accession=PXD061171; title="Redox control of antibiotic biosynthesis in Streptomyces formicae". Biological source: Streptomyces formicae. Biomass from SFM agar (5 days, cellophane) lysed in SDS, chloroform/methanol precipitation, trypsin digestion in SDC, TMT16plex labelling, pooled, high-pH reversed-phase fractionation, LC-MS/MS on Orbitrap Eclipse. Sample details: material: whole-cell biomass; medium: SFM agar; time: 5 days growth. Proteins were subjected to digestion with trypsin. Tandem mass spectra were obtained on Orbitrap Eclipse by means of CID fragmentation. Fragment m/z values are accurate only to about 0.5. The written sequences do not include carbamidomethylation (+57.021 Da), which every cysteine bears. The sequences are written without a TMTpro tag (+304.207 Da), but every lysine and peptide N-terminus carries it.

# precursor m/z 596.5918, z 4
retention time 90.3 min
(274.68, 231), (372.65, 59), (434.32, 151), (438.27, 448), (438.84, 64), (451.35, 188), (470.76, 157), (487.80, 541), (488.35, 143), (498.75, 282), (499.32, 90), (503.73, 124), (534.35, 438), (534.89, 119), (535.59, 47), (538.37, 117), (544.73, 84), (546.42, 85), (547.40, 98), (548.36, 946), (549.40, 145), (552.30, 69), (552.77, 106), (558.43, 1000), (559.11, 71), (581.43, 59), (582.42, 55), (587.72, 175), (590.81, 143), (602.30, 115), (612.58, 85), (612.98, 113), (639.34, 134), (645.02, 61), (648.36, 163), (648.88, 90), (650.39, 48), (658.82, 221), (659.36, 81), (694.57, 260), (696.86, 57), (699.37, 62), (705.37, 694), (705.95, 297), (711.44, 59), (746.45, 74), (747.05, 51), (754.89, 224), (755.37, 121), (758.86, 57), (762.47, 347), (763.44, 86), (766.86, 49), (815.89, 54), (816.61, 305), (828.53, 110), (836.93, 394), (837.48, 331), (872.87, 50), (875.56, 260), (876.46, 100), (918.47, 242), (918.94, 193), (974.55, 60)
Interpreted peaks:
451.35	y1
548.36	y2
274.68	y2(2+)
711.44	y3
534.35	y6(2+)
590.81	y7(2+)
648.36	y8(2+)
705.37	y9(2+)
470.76	y9(3+)
754.89	y10(2+)
546.42	b2
762.47	b4
875.56	b5
974.55	b6
544.73	b7(2+)
602.30	b8(2+)
658.82	b9(2+)
694.57	b10(2+)
758.86	b11(2+)
836.93	b12(2+)
918.47	b13(2+)
434.32	y1-NH3 or y4(2+)
549.40	y2 iso1
763.44	b4 iso1
876.46	b5 iso1
Top candidate: QLSEIVNDLAERYPK [99%]
Calculated monoisotopic mass: 2382.3404 Da
Error: -1.0 ppm
Share of listed intensity explained: 49%
Backbone bonds with an ion: 12 of 14
Protein match: DNA-directed RNA polymerase subunit beta' (rpoC, A0ABY3WDV2)
Protein positions: 692-706
Taxon: Streptomyces formicae
Observed mass: 2382.338 Da
Stretches of unproven order: Q1-L2, S3-E4